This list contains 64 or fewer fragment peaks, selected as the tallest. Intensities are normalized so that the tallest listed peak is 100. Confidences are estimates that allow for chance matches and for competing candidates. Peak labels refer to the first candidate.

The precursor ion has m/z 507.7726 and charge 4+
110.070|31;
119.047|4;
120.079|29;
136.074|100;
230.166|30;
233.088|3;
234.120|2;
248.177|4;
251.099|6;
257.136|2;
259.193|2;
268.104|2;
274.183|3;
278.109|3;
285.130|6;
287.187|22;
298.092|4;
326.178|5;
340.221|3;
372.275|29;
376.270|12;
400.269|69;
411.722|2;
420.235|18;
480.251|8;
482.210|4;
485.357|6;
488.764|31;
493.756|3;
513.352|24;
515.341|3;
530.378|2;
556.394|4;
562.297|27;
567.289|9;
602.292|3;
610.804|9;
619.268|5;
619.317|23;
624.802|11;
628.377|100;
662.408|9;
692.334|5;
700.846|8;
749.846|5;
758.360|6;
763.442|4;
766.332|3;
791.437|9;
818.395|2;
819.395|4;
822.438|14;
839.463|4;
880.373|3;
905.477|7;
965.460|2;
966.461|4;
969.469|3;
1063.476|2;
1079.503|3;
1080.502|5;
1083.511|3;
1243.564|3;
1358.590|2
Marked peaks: 376.270 (y1), 340.221 (y3++), 839.463 (y4), 420.235 (y4++), 488.764 (y5++), 326.178 (y5+++), 562.297 (y6++), 619.317 (y7++), 700.846 (y8++), 758.360 (y9++), 287.187 (b1), 400.269 (b2), 513.352 (b3), 628.377 (b4), 791.437 (b5), 905.477 (b6), 515.341 (y2-NH3), 662.408 (y3-NH3), 822.438 (y4-NH3), 411.722 (y4-NH3++), 480.251 (y5-NH3++), 610.804 (y7-NH3++), 692.334 (y8-NH3++), 749.846 (y9-NH3++), 818.395 (b11-NH3++), 259.193 (a1), 372.275 (a2), 485.357 (a3), 763.442 (a5), 257.136 (int. FH-CO), 278.109 (int. YN), 285.130 (int. FH), 298.092 (int. HC(+57.02)), 110.070 (imm H), 120.079 (imm F), 136.074 (imm Y), 230.166 (whole tag)
Top hit: (+229.16)-GLIDYNFHC(+57.02)FRK(+229.16) - 0.99
PTMs: a TMT 6/10/11-plex tag on the N-terminus, carbamidomethylation on C9 and a TMT 6/10/11-plex tag on K12
Share of listed intensity explained: 87%
Backbone bonds with an ion: 10 of 11
Observed mass: 2027.061 Da
Order not fixed by the main ion series: F10-R11

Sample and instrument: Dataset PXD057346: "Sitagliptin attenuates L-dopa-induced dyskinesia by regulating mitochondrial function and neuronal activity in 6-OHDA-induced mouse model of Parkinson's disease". Organism(s): Mus musculus. Striatal proteins digested on S-Trap with trypsin/LysC, TMT 11-plex labelled, pooled, high-pH reversed-phase fractionated into 24 fractions; nanoLC on C18 with Orbitrap Exploris 240 plus FAIMS Pro (CV -45/-60), HCD MS/MS. Sample details: run type: fraction series; material: striatum; mixed conditions: vehicle + L-dopa and sitagliptin + L-dopa; fraction: fraction 01. Digestion enzyme: trypsin. For these measurements the instrument was Orbitrap Exploris 240 and fragmentation was done by HCD.